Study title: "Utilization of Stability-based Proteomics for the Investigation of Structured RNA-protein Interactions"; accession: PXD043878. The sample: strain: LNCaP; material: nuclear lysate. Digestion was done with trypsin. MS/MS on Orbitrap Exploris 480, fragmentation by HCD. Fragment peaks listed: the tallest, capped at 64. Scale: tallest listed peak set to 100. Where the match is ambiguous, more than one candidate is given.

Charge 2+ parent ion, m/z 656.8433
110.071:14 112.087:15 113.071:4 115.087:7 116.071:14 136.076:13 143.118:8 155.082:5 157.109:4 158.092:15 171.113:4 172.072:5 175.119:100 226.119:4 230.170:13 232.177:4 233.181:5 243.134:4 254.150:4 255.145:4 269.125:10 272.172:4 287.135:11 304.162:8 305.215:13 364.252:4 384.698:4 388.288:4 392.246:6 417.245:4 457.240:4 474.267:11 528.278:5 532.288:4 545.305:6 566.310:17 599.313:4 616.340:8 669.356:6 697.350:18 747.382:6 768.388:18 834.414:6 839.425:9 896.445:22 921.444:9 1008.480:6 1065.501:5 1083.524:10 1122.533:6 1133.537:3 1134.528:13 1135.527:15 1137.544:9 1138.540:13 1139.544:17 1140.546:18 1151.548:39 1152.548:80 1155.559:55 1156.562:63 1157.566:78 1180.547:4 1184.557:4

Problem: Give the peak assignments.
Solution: y1 at 175.12, b7 at 896.45, b4 at 697.35, b5 at 768.39, b3 at 566.31, y1-NH3 at 158.09, immonium R-NH3 at 112.09, cleaved tag at 305.22, y2-NH3 at 287.14, y4 at 474.27, b6 at 839.43, y9 at 921.44, y6 at 616.34, y2 at 304.16, y5 at 545.31, y8 at 834.41, y7 at 747.38, b1 at 392.25, a4 at 669.36, y5-NH3 at 528.28, y1-H2O at 157.11, y4-NH3 at 457.24, a1 at 364.25, y6-NH3 at 599.31, y3 at 417.25

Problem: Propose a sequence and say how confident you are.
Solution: (+304.21)-SSSMAAGLER
Assignment confidence: 99%
Other contenders: none found

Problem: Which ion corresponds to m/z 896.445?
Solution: Ion: b7. m/z: 896.445. Corresponds to the first 7 residues (SSSMAAG), charge 1+.